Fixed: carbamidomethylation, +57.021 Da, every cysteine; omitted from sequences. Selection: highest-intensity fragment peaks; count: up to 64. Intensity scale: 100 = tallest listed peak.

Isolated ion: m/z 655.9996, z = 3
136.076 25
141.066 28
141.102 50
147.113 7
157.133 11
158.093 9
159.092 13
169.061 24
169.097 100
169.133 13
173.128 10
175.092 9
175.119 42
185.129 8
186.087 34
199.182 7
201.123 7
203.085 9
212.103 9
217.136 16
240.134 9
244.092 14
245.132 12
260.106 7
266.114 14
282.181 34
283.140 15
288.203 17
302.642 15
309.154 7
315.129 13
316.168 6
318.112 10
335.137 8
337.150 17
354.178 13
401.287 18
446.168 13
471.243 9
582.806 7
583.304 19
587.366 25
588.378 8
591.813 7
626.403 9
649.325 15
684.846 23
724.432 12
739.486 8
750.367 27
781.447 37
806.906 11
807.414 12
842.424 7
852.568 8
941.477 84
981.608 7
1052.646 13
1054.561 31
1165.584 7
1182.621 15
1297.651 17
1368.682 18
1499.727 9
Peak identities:
| m/z | ion |
|---|---|
| 175.119 | y1 +R |
| 288.203 | y2 +L |
| 401.287 | y3 +L |
| 587.366 | y4 +W |
| 724.432 | y5 +H |
| 781.447 | y6 +G |
| 941.477 | y7 +C |
| 471.243 | y7++ |
| 1054.561 | y8 +I |
| 1182.621 | y9 +Q |
| 591.813 | y9++ |
| 1297.651 | y10 +D |
| 649.325 | y10++ |
| 1368.682 | y11 +A |
| 684.846 | y11++ |
| 1499.727 | y12 +M |
| 750.367 | y12++ |
| 806.906 | y13++ +I |
| 842.424 | y14++ +A |
| 186.087 | b2 +AN |
| 283.140 | b3 +P |
| 354.178 | b4 +A |
| 1165.584 | y9-NH3 |
| 583.304 | y9-NH3++ |
| 169.061 | b2-NH3 |
| 266.114 | b3-NH3 |
| 337.150 | b4-NH3 |
| 158.093 | a2 |
| 141.102 | internal PA-CO |
| 157.133 | internal AI-CO |
| 169.097 | internal PA |
| 175.092 | internal MA-CO |
| 185.129 | internal AI |
| 203.085 | internal MA |
| 212.103 | internal NP |
| 217.136 | internal IM-CO |
| 244.092 | internal DQ |
| 245.132 | internal IM |
| 282.181 | internal PAI |
| 315.129 | internal ADQ |
| 316.168 | internal AIM |
| 318.112 | internal MAD |
| 446.168 | internal MADQ |
| 159.092 | imm(W) |
| 807.414 | y13++ iso1 |
Leading candidate: ANPAIMADQICGHWLLR
Conf.: almost certain
PTMs: only the fixed ones
Matched intensity: 82%
Cleavages seen: 15 of 16
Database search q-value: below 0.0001
Source protein: Non lysosomal glucosylceramidase (EmuJ_000876700, A0A068YFZ6)
Position in protein: 825-841
Observed mass: 1964.977 Da

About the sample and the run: Sample: Echinococcus multilocularis. Sample conditions: material: metacestode vesicle tissue; method: nanoLC C18, Q Exactive, data-dependent label-free. Protease for the digest: trypsin. Fragmentation method: HCD.